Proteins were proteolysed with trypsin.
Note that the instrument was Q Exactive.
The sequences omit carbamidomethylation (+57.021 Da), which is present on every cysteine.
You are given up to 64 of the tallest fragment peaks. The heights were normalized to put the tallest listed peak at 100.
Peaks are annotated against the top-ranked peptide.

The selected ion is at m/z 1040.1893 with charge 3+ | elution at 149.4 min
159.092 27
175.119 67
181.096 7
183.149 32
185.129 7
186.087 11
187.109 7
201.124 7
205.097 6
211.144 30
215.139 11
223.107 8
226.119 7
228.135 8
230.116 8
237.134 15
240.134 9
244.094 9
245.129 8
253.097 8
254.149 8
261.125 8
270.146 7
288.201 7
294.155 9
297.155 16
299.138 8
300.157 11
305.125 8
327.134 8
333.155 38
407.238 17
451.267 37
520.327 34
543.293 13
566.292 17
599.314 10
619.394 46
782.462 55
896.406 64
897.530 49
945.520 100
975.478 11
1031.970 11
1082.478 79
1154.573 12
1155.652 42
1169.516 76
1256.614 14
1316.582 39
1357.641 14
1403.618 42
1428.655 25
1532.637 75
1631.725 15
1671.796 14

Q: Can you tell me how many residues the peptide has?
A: A total of 27 residues.

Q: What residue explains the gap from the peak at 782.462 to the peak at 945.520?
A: The separation is 163.058, consistent with tyrosine (Y) at residue mass 163.063.

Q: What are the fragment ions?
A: {"y1": 175.12, "PI-CO internal": 183.15, "GQ internal": 186.09, "FG internal": 205.10, "PI internal": 211.14, "QV internal": 228.14, "b2": 237.13, "QD internal": 244.09, "YP internal": 261.13, "y2": 288.20, "b3": 294.16, "YY-CO internal": 299.14, "YY internal": 327.13, "FGQ internal": 333.16, "b4": 407.24, "y3": 451.27, "b5": 520.33, "PIFGQ internal": 543.29, "y4": 566.29, "b6": 619.39, "b7": 782.46, "y7": 896.41, "b8": 945.52, "y9": 1082.48, "b10": 1155.65, "y10": 1169.52, "y11": 1316.58, "y12": 1403.62, "y13": 1532.64, "y14": 1631.73}

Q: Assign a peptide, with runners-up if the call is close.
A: VHGIIVYYPIFGQVESFSGESQDDYLR
Assignment confidence: 0.90

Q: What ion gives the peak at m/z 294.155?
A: m/z 294.155 is assigned as b3, that is, the first 3 residues (VHG), charge 1+.

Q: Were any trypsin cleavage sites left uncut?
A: None were missed.

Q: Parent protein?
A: Methylenetetrahydrofolate dehydrogenase (THAPSDRAFT_27550, B8BYF8, Thalassiosira pseudonana), residues 101 to 127.